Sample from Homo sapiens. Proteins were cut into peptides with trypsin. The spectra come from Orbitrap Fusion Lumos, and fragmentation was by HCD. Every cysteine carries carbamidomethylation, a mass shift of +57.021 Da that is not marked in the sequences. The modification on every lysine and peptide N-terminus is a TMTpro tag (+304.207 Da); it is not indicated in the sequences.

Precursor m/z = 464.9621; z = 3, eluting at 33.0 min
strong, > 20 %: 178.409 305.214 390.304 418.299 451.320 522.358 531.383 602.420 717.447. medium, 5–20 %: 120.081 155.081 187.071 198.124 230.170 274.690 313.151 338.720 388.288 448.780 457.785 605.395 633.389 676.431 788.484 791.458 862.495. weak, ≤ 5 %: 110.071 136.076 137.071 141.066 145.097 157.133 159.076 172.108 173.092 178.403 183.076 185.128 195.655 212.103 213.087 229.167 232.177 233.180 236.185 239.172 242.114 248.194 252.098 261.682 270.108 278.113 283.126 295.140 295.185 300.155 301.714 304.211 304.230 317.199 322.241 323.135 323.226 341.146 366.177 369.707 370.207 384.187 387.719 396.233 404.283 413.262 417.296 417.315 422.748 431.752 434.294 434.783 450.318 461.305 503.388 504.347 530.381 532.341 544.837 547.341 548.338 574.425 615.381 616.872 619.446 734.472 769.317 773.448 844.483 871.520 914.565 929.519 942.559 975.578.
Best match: ILADAT(-h2o)AK
Conf.: very likely, 90%
PTMs: dehydration on T6; Intensity explained: 69%; Bond coverage: 7 of 7; Observed mass: 1391.864 Da; Stretches of unproven order: none
What each peak is: internal AT(-h2o)-H2O 137.071 | internal AT(-h2o) 155.081 | internal LA-CO 157.133 | internal AD-CO 159.076 | internal LA 185.128 | internal AD 187.071 | internal DAT(-h2o)-H2O 252.098 | y2^2 261.682 | internal DAT(-h2o) 270.108 | internal LAD 300.155 | whole tag 305.214 | y4^2 338.720 | internal ADAT(-h2o) 341.146 | y5-NH3^2 387.719 | a1 390.304 | y5^2 396.233 | b1 418.299 | y6-H2O^2 422.748 | y6^2 431.752 | y1-NH3 434.294 | y1 451.320 | a2 503.388 | y2-H2O 504.347 | y2 522.358 | b2 531.383 | a3 574.425 | b3 602.420 | y3 605.395 | y4 676.431 | b4 717.447 | y5-H2O 773.448 | b5 788.484 | y5 791.458 | y6-H2O 844.483 | y6 862.495 | b6 871.520 | a7 914.565 | b7 942.559 | y7 975.578